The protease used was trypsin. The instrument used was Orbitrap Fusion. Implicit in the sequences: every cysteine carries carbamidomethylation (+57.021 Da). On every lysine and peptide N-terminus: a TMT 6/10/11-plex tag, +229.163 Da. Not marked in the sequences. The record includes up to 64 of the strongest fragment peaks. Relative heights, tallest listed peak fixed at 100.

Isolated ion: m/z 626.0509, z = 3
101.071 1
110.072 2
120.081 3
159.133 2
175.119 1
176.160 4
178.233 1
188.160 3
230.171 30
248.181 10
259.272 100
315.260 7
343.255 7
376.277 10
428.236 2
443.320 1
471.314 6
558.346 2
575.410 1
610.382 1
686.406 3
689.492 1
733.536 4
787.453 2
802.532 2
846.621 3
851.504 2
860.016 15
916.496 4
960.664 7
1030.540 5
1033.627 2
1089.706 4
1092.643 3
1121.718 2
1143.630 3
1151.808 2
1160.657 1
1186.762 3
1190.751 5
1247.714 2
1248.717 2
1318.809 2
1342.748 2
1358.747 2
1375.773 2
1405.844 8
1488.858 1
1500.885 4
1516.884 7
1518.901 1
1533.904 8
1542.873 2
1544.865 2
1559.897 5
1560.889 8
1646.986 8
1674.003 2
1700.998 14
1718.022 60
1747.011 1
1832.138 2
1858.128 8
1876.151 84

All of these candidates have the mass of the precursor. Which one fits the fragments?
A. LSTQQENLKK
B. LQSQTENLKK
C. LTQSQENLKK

B
b and y ions matched: 12 for A, 18 for B and 12 for C.

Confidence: 0.99
Ion assignments:
1876.15  prec
230.17  cleaved tag
376.28  y1
1405.84  y8
1533.90  y9
315.26  a1
1516.88  y9-NH3
960.66  y4
343.26  b1
471.31  b2
1190.75  y6
1030.54  b7
733.54  y2
916.50  b6
1089.71  y5
1500.89  b9
1143.63  b8
686.41  b4
846.62  y3
1318.81  y7
787.45  b5
558.35  b3
443.32  a2
101.07  Imm-Q